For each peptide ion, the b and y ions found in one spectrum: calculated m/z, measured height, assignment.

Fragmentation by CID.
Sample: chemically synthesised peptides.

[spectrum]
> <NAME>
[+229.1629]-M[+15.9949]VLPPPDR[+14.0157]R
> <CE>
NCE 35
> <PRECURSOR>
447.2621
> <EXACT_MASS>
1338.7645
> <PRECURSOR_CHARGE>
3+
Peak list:
(173.121, 989) "y_2²⁺"
(175.119, 100) "y_1"
(230.635, 60) "y_3²⁺"
(279.161, 60) "y_4²⁺"
(327.688, 150) "y_5²⁺"
(345.236, 90) "y_2"
(376.214, 999) "y_6²⁺"
(377.206, 320) "b_1"
(432.756, 200) "y_7²⁺"
(460.263, 50) "y_3"
(476.274, 599) "b_2"
(482.290, 40) "y_8²⁺"
(557.315, 350) "y_4"
(583.334, 90) "b_8²⁺"
(589.358, 809) "b_3"
(654.368, 320) "y_5"
(686.411, 20) "b_4"
(751.421, 130) "y_6"
(995.543, 230) "b_7"

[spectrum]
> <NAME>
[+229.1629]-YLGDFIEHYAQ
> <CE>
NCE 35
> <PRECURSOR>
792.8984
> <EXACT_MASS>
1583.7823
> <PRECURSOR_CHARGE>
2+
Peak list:
(381.177, 20) "y_3"
(393.234, 20) "b_1"
(506.318, 20) "b_2"
(518.236, 70) "y_4"
(602.814, 969) "b_8²⁺"
(647.278, 40) "y_5"
(678.366, 170) "b_4"
(684.345, 999) "b_9²⁺"
(719.864, 789) "b_10²⁺"
(760.362, 20) "y_6"
(825.434, 100) "b_5"
(907.431, 70) "y_7"
(938.518, 170) "b_6"
(1067.561, 519) "b_7"
(1079.479, 20) "y_9"
(1192.563, 10) "y_10"
(1204.620, 110) "b_8"

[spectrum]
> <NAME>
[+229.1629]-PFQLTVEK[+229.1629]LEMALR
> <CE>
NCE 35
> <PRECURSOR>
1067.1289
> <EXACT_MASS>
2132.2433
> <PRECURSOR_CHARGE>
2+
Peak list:
(327.223, 88) "b_1"
(359.240, 59) "y_3"
(474.291, 147) "b_2"
(490.281, 147) "y_4"
(545.336, 29) "y_7²⁺"
(602.350, 147) "b_3"
(609.858, 29) "y_8²⁺"
(619.323, 103) "y_5"
(659.392, 59) "y_9²⁺"
(701.429, 118) "b_8²⁺"
(709.916, 73) "y_10²⁺"
(715.434, 132) "b_4"
(732.407, 220) "y_6"
(757.971, 59) "b_9²⁺"
(766.458, 103) "y_11²⁺"
(816.482, 162) "b_5"
(822.492, 206) "b_10²⁺"
(830.487, 88) "y_12²⁺"
(888.013, 132) "b_11²⁺"
(904.021, 999) "y_13²⁺"
(915.550, 162) "b_6"
(923.531, 250) "b_12²⁺"
(980.073, 250) "b_13²⁺"
(1044.593, 867) "b_7"
(1089.665, 132) "y_7"
(1218.708, 103) "y_8"
(1317.776, 88) "y_9"
(1401.851, 132) "b_8"
(1418.824, 162) "y_10"
(1514.935, 73) "b_9"
(1531.908, 88) "y_11"
(1643.977, 103) "b_10"
(1659.967, 59) "y_12"
(1775.018, 73) "b_11"
(1807.035, 59) "y_13"
(1846.055, 29) "b_12"
(1959.139, 132) "b_13"

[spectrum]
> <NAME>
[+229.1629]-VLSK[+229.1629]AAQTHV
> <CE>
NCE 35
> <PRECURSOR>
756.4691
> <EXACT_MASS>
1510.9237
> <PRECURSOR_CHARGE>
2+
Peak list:
(255.145, 50) "y_2"
(313.666, 20) "y_6²⁺"
(329.239, 70) "b_1"
(356.193, 30) "y_3"
(442.323, 60) "b_2"
(479.328, 40) "b_5²⁺"
(484.251, 20) "y_4"
(492.295, 20) "y_7²⁺"
(514.847, 70) "b_6²⁺"
(529.355, 50) "b_3"
(535.811, 20) "y_8²⁺"
(555.289, 60) "y_5"
(578.876, 250) "b_7²⁺"
(592.353, 140) "y_9²⁺"
(626.326, 70) "y_6"
(629.400, 420) "b_8²⁺"
(697.930, 999) "b_9²⁺"
(886.613, 50) "b_4"
(957.650, 70) "b_5"
(983.584, 50) "y_7"
(1028.687, 80) "b_6"
(1070.616, 60) "y_8"
(1156.745, 180) "b_7"
(1183.700, 100) "y_9"
(1257.793, 100) "b_8"

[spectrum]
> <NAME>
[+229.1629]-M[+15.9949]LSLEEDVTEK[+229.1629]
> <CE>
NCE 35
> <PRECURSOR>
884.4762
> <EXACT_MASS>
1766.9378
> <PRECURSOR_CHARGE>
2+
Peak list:
(376.276, 370) "y_1"
(377.206, 210) "b_1"
(490.290, 120) "b_2"
(505.318, 170) "y_2"
(577.322, 70) "b_3"
(606.366, 260) "y_3"
(690.406, 110) "b_4"
(705.434, 999) "y_4"
(819.448, 230) "b_5"
(820.461, 390) "y_5"
(948.491, 140) "b_6"
(949.504, 400) "y_6"
(1063.518, 519) "b_7"
(1078.547, 220) "y_7"
(1162.586, 130) "b_8"
(1191.631, 190) "y_8"
(1263.634, 60) "b_9"
(1278.663, 230) "y_9"
(1391.747, 200) "y_10"
(1392.677, 320) "b_10"

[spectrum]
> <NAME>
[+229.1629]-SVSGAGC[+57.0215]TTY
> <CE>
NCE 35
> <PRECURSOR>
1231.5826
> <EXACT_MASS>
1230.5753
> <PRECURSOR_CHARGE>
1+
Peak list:
(416.271, 190) "b_2"
(503.303, 250) "b_3"
(544.207, 10) "y_4"
(560.324, 220) "b_4"
(601.229, 60) "y_5"
(631.361, 390) "b_5"
(672.266, 10) "y_6"
(688.383, 250) "b_6"
(729.287, 20) "y_7"
(816.319, 90) "y_8"
(848.413, 549) "b_7"
(915.388, 70) "y_9"
(949.461, 559) "b_8"
(1050.509, 999) "b_9"

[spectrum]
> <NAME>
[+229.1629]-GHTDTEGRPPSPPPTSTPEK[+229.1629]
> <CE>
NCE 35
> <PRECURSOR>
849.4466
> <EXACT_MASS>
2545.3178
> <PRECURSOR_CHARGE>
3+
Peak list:
(263.153, 23) "b_3²⁺"
(287.192, 70) "b_1"
(376.276, 349) "y_1"
(395.729, 116) "y_5²⁺"
(424.251, 139) "b_2"
(435.711, 186) "b_6²⁺"
(446.253, 46) "y_6²⁺"
(464.222, 23) "b_7²⁺"
(494.779, 116) "y_7²⁺"
(505.318, 46) "y_2"
(525.298, 116) "b_3"
(542.273, 349) "b_8²⁺"
(543.306, 441) "y_8²⁺"
(590.799, 23) "b_9²⁺"
(591.832, 651) "y_9²⁺"
(602.371, 581) "y_3"
(635.348, 46) "y_10²⁺"
(639.325, 139) "b_10²⁺"
(640.325, 999) "b_4"
(682.841, 372) "b_11²⁺"
(683.874, 116) "y_11²⁺"
(703.419, 232) "y_4"
(731.368, 93) "b_12²⁺"
(732.401, 395) "y_12²⁺"
(741.373, 116) "b_5"
(779.894, 70) "b_13²⁺"
(790.451, 256) "y_5"
(810.451, 186) "y_13²⁺"
(828.421, 743) "b_14²⁺"
(838.962, 372) "y_14²⁺"
(870.415, 349) "b_6"
(891.498, 70) "y_6"
(903.483, 70) "y_15²⁺"
(922.460, 23) "b_16²⁺"
(927.437, 116) "b_7"
(954.007, 837) "y_16²⁺"
(972.984, 139) "b_17²⁺"
(988.551, 186) "y_7"
(1011.521, 256) "y_17²⁺"
(1021.511, 70) "b_18²⁺"
(1062.045, 372) "y_18²⁺"
(1083.538, 163) "b_8"
(1085.604, 441) "y_8"
(1086.032, 558) "b_19²⁺"
(1130.574, 256) "y_19²⁺"
(1182.657, 279) "y_9"
(1269.689, 70) "y_10"
(1364.676, 93) "b_11"
(1366.742, 23) "y_11"
(1463.794, 139) "y_12"

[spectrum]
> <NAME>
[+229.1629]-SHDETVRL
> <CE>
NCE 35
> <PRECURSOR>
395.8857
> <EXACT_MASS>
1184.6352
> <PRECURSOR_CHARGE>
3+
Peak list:
(227.634, 465) "b_2²⁺"
(244.663, 86) "y_4²⁺"
(285.148, 999) "b_3²⁺"
(288.203, 69) "y_2"
(317.202, 69) "b_1"
(349.669, 517) "b_4²⁺"
(366.698, 34) "y_6²⁺"
(387.271, 190) "y_3"
(400.193, 52) "b_5²⁺"
(454.261, 413) "b_2"
(488.319, 655) "y_4"
(569.288, 52) "b_3"
(617.362, 344) "y_5"
(732.389, 172) "y_6"